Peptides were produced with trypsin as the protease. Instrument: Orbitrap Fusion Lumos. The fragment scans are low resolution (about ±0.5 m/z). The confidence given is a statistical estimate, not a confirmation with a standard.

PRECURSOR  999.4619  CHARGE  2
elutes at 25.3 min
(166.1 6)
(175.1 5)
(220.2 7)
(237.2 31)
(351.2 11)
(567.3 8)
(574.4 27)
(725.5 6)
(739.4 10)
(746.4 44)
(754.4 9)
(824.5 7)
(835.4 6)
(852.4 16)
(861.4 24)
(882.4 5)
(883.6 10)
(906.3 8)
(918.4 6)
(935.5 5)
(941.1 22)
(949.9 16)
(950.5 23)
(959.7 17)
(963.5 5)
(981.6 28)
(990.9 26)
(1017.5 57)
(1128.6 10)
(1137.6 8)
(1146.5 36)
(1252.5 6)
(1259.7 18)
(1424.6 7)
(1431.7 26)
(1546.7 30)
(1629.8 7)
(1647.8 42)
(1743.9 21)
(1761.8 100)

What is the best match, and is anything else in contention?
1) VHNTDD(+57.02)LEGVDGDTQAVR (85%)
2) something unlisted (15%)

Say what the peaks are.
[(1761.8, "y16"), (1017.5, "y10"), (746.4, "y7"), (1647.8, "y15"), (1146.5, "y11"), (237.2, "b2"), (1546.7, "y14"), (981.6, "b8"), (574.4, "y5"), (1431.7, "y13"), (861.4, "y8"), (941.1, "y17-H2O²⁺"), (1743.9, "y16-H2O"), (1259.7, "y12"), (949.9, "y17²⁺"), (852.4, "b7"), (351.2, "b3"), (739.4, "b6"), (1128.6, "y11-H2O"), (754.4, "b14-H2O²⁺"), (1137.6, "b10"), (567.3, "b5"), (220.2, "b2-NH3"), (1424.6, "b13"), (1629.8, "y15-H2O"), (1252.5, "b11"), (835.4, "b7-NH3"), (963.5, "b8-H2O"), (175.1, "y1")]

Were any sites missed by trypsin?
No, none.

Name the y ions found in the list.
y1, y5, y7, y8, y10, y11, y12, y13, y14, y15, y16 and y17.